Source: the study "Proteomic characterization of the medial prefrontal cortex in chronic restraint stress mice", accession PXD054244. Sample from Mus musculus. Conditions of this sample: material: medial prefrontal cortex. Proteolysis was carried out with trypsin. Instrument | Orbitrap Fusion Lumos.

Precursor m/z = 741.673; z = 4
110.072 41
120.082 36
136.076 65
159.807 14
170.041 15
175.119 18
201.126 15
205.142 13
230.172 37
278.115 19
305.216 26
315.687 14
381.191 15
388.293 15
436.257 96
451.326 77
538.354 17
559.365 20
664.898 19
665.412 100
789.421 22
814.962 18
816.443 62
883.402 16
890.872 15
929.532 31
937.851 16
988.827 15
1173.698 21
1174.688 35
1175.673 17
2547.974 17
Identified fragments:
451.33	y1 +K[+304.2071]
559.37	y4²⁺ +AYK[+304.2071]
665.41	y6²⁺ +PD
436.26	b1 +[+304.2071]-M
816.44	b4 +PPW
929.53	b5 +I
201.13	int. SL
278.12	int. YN
136.08	immonium Y
305.22	cleaved tag
First choice: [+304.2071]-MPPWIYNESLVPDAYK[+304.2071]K[+304.2071]
Match confidence: 90%
Competing matches: none
Calculated mass: 2962.6448 Da; Order taken from the database: P2-W4, Y6-V11, P12-D13, A14-K16